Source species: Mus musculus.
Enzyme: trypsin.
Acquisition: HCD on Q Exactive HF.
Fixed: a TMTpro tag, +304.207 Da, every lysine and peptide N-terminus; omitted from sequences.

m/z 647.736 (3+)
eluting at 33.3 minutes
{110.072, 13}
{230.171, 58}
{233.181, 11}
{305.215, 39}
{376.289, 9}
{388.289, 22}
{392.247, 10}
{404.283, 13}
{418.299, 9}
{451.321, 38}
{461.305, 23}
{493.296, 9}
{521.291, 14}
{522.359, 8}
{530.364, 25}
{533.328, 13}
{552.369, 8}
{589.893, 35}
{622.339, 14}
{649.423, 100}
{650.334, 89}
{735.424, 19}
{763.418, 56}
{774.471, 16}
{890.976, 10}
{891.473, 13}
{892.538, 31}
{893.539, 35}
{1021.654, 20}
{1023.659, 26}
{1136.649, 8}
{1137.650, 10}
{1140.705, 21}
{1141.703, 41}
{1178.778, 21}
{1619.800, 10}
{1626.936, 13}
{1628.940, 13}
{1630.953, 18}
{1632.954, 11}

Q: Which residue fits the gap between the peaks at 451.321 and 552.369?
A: The gap equals 101.048 and corresponds to threonine (T), which has a residue mass of 101.048.

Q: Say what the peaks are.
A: y1 (451.321); y2 (552.369); y3 (649.423); y5 (1178.778); y5^2 (589.893); b1 (392.247); b2 (521.291); b3 (650.334); b4 (763.418); a2 (493.296); a3 (622.339); a4 (735.424); internal PK (530.364); tag ion (305.215)

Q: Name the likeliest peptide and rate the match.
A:
  SEEIPKPTK, probability 0.99

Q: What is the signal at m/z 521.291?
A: What appears at m/z 521.291 is b2, namely the first 2 residues (SE), charge 1+.

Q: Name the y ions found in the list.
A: y1, y2, y3 and y5.